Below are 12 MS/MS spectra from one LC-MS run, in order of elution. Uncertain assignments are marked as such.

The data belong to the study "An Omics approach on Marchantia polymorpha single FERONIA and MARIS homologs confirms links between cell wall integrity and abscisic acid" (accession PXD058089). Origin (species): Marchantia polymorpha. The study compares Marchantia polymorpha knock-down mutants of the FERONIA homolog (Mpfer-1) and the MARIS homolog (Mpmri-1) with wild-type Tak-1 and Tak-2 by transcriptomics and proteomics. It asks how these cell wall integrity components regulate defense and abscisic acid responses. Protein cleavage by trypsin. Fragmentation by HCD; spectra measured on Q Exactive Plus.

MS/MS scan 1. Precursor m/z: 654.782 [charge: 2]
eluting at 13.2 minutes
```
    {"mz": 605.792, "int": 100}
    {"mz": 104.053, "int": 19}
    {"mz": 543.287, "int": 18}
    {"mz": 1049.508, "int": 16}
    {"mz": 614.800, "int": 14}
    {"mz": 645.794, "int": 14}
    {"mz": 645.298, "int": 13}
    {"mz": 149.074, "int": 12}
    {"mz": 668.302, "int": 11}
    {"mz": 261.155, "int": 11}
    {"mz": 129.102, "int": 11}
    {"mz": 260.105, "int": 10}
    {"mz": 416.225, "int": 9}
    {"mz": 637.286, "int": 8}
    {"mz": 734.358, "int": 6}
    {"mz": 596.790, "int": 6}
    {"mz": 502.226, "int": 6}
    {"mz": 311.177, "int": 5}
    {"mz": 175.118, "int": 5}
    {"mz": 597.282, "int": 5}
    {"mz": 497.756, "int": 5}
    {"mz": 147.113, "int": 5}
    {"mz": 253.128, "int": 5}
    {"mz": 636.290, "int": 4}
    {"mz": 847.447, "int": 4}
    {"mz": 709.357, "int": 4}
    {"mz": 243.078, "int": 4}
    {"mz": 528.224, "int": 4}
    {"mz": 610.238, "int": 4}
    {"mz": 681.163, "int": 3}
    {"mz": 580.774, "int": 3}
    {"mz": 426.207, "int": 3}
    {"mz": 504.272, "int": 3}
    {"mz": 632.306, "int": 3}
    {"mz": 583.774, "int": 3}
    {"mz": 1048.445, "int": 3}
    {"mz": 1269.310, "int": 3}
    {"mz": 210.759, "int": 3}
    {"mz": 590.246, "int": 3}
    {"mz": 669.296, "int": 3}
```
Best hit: unknown

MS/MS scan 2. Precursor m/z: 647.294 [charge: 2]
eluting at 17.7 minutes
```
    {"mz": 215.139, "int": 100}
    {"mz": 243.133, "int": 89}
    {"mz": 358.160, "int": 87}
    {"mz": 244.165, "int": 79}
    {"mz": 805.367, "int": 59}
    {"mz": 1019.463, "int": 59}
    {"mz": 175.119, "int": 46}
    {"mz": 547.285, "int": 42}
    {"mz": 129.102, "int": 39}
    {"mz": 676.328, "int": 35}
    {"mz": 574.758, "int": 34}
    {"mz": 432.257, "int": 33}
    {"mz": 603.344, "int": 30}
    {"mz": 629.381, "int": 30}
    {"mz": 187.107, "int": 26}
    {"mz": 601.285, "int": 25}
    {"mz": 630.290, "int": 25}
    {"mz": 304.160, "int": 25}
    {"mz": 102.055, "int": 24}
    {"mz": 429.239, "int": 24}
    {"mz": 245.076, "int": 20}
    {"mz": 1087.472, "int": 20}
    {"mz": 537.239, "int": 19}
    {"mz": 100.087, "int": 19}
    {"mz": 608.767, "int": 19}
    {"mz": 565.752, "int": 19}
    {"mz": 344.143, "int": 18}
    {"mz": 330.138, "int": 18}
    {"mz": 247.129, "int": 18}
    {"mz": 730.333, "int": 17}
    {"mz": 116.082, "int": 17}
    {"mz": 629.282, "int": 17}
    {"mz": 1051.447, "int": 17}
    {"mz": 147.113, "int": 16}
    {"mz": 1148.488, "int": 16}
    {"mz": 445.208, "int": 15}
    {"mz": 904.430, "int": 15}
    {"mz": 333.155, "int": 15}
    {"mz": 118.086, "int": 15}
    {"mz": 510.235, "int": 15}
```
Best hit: unidentified

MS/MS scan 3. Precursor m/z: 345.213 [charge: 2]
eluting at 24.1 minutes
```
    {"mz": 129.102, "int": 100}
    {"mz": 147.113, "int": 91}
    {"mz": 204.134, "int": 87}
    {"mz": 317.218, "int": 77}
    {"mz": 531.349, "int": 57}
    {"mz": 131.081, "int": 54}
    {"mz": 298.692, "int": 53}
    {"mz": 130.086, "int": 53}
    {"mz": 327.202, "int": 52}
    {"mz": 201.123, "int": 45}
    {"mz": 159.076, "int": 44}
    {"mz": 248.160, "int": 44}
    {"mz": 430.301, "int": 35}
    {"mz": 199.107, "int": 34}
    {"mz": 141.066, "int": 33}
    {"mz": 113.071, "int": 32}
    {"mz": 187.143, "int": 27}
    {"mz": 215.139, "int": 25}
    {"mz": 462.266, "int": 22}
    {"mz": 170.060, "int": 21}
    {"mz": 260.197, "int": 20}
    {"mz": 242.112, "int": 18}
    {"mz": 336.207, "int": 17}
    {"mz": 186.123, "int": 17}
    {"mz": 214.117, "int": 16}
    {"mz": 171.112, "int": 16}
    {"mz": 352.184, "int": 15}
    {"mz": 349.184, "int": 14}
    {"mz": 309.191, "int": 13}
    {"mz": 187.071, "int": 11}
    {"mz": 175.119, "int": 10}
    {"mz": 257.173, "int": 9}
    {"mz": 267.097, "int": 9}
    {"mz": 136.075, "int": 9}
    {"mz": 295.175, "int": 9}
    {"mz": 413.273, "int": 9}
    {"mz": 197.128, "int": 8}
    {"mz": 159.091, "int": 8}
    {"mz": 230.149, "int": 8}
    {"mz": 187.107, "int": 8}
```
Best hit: GTTLLGK
Confidence: 0.90
Intensity explained: 64%
Fragment matches:
147.113 → y1
204.134 → y2
317.218 → y3
430.301 → y4
531.349 → y5
159.076 → b2
129.102 → y1-H2O
130.086 → y1-NH3
186.123 → y2-H2O
187.107 → y2-NH3
413.273 → y4-NH3
257.173 → y5-H2O++
141.066 → b2-H2O
242.112 → b3-H2O
131.081 → a2
336.207 → precursor-H2O++
171.112 → int(LG)
187.143 → int(TL-CO)
197.128 → int(TL-H2O)
215.139 → int(TL)

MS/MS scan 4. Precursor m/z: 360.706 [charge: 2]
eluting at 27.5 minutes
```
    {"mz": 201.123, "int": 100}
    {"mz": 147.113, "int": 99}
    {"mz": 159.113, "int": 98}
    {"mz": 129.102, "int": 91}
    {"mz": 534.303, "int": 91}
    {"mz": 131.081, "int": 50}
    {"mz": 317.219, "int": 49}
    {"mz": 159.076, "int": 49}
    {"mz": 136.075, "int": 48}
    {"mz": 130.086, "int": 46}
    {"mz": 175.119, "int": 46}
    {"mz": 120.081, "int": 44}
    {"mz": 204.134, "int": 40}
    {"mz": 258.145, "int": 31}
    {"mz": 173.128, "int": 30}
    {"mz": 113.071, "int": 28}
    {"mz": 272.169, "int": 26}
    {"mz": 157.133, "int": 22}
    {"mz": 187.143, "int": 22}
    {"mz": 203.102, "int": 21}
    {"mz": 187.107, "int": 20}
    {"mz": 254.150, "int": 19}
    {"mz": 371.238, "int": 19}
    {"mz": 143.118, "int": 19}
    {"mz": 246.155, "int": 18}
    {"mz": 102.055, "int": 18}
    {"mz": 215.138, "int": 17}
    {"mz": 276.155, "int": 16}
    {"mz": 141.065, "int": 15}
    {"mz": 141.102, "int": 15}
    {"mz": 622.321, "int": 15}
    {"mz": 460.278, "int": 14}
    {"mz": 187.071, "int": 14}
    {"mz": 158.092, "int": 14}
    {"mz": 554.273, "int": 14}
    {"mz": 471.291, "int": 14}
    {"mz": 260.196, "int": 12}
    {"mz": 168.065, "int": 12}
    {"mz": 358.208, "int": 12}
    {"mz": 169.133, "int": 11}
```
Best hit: no peptide assigned

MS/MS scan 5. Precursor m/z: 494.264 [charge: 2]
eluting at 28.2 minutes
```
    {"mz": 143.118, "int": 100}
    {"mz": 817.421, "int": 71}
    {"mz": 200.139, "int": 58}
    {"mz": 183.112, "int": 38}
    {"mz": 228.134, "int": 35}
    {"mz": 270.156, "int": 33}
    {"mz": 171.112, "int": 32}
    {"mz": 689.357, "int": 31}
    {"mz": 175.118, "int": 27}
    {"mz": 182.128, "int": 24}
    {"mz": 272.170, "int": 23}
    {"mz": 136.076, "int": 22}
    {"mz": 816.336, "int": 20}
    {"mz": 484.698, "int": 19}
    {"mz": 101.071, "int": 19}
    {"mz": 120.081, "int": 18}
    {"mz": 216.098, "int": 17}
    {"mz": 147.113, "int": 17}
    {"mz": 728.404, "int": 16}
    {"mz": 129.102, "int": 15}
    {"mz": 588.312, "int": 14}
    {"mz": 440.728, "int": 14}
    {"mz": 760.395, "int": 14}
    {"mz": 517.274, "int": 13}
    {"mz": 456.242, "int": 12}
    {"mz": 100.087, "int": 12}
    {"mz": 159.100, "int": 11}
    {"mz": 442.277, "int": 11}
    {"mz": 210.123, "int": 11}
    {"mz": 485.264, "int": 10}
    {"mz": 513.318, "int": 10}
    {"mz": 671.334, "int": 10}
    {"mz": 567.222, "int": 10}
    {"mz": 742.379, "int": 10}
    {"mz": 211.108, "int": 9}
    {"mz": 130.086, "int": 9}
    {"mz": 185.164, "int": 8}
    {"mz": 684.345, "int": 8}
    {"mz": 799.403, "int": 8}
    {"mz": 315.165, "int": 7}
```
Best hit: AVGATALNDR
Confidence: 0.95
Intensity explained: 51%
Fragment matches:
175.118 → y1
517.274 → y4
588.312 → y5
689.357 → y6
760.395 → y7
817.421 → y8
171.112 → b2
228.134 → b3
742.379 → y7-H2O
799.403 → y8-H2O
210.123 → b3-H2O
143.118 → a2
200.139 → a3
485.264 → precursor-H2O++

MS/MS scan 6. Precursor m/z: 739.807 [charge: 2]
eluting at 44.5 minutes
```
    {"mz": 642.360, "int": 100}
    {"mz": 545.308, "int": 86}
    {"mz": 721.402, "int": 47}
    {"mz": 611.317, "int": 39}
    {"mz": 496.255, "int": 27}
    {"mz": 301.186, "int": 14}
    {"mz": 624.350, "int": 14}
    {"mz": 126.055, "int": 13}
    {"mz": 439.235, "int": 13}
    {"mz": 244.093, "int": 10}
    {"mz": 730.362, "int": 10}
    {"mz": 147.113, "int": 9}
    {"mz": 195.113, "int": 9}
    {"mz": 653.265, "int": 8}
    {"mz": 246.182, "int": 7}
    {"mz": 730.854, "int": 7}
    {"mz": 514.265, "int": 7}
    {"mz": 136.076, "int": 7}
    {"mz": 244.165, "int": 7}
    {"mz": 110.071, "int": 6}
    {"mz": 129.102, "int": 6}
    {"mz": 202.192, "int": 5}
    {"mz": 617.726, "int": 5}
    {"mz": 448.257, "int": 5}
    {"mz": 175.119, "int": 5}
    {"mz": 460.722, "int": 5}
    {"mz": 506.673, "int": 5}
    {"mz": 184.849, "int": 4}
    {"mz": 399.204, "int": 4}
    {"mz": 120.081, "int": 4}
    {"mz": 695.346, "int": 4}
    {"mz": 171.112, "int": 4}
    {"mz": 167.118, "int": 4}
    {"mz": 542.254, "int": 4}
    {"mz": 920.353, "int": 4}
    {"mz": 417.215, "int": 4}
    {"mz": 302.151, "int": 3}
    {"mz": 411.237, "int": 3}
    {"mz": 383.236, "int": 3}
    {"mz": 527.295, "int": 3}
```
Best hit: unassigned

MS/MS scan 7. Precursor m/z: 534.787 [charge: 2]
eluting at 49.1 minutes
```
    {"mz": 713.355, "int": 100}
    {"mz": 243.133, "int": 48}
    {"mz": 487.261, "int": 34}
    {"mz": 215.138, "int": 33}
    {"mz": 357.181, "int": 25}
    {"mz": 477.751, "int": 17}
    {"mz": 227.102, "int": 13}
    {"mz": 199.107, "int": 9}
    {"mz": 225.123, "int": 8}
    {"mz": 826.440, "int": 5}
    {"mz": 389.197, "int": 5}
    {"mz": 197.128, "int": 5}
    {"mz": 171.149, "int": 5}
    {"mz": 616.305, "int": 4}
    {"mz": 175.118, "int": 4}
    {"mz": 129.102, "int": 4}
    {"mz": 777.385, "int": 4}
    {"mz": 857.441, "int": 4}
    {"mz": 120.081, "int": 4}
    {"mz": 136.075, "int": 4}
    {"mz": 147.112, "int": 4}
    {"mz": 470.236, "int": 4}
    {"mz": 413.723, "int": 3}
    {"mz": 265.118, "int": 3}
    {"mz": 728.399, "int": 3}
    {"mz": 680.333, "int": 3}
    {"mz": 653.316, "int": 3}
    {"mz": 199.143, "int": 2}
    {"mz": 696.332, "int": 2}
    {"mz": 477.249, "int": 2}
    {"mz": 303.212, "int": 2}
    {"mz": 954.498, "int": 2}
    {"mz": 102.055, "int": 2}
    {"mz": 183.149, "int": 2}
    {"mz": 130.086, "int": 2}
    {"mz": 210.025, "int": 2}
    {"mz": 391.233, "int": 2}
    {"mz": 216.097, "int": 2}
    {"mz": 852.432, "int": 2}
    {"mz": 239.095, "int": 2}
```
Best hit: ELIPEPNTR
Confidence: 0.95
Intensity explained: 77%
Fragment matches:
175.118 → y1
487.261 → y4
616.305 → y5
713.355 → y6
357.181 → y6++
826.440 → y7
413.723 → y7++
243.133 → b2
470.236 → y4-NH3
696.332 → y6-NH3
225.123 → b2-H2O
102.055 → a1
215.138 → a2
199.107 → int(PE-CO)
216.097 → int(NT)
227.102 → int(PE)

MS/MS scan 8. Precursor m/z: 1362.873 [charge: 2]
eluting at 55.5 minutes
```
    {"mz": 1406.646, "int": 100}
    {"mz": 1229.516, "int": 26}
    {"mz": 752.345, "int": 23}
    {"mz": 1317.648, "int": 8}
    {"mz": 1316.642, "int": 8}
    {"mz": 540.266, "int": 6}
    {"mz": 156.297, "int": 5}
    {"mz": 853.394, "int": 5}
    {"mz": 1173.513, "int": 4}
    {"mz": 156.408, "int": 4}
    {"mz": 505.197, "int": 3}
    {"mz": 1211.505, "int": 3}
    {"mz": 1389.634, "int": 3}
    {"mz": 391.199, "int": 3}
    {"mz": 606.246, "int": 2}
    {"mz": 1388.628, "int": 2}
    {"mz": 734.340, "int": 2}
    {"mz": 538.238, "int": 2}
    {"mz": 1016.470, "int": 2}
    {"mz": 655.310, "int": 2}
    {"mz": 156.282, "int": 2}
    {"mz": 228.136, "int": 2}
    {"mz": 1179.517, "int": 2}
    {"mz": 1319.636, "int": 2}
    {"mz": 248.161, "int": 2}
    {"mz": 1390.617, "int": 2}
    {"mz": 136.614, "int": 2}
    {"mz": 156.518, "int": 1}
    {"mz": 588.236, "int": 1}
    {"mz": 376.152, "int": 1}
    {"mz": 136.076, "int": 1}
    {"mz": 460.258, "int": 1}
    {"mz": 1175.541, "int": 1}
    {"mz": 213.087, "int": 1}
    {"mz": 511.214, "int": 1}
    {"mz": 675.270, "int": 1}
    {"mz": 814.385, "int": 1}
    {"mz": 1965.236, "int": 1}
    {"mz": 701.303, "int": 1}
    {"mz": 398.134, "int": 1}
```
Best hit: no peptide assigned

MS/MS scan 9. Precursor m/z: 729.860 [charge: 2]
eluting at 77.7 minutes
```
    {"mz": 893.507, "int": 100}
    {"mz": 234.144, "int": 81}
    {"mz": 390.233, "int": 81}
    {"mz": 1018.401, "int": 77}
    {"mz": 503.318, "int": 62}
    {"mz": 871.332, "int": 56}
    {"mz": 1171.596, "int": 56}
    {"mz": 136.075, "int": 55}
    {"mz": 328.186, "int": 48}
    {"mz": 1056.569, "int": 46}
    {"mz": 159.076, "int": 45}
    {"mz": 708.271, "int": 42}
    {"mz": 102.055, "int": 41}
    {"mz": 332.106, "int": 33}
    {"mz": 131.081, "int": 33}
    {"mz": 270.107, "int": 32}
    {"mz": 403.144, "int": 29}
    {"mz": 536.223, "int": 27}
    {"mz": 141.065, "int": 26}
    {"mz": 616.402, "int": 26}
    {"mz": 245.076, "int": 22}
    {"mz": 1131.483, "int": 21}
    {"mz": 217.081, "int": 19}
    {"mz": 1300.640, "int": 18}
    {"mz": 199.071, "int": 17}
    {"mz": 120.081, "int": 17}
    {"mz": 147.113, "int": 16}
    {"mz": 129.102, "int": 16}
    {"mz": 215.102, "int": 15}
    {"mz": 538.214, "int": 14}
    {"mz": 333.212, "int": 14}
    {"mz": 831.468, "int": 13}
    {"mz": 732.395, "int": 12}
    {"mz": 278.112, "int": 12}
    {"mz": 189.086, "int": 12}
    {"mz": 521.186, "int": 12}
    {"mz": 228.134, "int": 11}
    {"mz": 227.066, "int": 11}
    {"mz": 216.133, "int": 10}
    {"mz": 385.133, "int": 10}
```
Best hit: unidentified

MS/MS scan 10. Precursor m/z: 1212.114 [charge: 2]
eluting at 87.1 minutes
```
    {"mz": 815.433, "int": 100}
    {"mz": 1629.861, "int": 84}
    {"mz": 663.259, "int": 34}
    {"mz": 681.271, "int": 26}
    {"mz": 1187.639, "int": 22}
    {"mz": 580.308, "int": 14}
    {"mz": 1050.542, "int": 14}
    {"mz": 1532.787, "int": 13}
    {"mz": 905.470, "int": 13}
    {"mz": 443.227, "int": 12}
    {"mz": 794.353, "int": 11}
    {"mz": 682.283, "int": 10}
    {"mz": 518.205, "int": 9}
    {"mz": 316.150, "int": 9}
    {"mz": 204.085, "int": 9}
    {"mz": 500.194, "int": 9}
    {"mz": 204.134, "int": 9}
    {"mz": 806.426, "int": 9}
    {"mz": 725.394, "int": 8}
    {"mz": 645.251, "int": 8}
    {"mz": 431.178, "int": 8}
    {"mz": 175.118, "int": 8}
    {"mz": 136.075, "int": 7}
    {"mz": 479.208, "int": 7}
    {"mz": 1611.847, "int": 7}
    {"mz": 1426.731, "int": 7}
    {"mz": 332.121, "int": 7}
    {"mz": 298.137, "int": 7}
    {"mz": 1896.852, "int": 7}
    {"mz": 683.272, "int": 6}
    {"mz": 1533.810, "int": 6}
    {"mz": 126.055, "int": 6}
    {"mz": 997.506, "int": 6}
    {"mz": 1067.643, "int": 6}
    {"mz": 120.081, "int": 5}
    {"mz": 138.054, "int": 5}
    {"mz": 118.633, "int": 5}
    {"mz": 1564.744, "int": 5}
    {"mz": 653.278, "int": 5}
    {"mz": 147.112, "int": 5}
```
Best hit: DSLDSYIPPFTPGKPLDGYGVGK
Confidence: 0.99
Intensity explained: 74%
Fragment matches:
147.112 → y1
204.134 → y2
580.308 → y6
905.470 → y9
1187.639 → y12
1629.861 → y16
815.433 → y16++
316.150 → b3
431.178 → b4
518.205 → b5
681.271 → b6
794.353 → b7
1611.847 → y16-H2O
806.426 → y16-H2O++
298.137 → b3-H2O
500.194 → b5-H2O
663.259 → b6-H2O
653.278 → a6
443.227 → int(PPFT)
120.081 → immonium F
136.075 → immonium Y

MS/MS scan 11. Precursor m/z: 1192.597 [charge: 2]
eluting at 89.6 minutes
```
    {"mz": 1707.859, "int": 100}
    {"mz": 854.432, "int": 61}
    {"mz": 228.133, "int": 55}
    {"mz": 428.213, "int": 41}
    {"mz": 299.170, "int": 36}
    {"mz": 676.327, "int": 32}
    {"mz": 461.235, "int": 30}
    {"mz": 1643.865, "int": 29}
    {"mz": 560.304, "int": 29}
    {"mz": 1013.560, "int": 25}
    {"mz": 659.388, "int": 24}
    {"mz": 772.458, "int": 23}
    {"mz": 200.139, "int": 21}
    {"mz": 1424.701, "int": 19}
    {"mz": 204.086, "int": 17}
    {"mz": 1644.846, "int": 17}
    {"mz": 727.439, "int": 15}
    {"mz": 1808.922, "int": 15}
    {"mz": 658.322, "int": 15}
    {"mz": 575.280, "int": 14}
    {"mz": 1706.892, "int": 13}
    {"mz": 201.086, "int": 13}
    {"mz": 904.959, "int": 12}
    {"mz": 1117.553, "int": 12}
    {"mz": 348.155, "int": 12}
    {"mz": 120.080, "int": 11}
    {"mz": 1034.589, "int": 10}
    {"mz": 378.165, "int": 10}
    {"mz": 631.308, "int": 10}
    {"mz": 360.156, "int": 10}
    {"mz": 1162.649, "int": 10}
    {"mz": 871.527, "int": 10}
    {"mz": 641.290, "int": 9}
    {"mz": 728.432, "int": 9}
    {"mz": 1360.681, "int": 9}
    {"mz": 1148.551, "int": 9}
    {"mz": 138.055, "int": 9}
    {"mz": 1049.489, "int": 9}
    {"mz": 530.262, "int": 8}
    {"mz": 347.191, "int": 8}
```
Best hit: unassigned

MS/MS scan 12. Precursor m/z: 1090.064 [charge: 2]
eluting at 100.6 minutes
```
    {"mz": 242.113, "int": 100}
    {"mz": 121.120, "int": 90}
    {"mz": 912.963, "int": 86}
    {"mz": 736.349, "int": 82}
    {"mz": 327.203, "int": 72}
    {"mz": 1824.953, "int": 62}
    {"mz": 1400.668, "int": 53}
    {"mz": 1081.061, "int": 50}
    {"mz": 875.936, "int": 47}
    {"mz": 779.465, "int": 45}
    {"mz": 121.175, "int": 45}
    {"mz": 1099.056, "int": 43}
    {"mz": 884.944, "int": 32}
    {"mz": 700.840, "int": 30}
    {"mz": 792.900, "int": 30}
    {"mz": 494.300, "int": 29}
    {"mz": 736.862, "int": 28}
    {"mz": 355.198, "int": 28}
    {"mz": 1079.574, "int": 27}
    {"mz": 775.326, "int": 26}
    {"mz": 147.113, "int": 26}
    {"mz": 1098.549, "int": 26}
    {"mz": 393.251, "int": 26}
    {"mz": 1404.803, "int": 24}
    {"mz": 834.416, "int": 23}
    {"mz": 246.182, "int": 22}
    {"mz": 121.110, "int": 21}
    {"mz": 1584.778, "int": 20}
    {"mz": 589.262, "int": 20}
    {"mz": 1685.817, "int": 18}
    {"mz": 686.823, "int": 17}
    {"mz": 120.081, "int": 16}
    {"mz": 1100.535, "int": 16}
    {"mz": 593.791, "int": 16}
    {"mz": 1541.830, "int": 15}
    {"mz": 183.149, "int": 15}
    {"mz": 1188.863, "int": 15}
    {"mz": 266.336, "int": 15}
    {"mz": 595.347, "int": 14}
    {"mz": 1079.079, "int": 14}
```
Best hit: unknown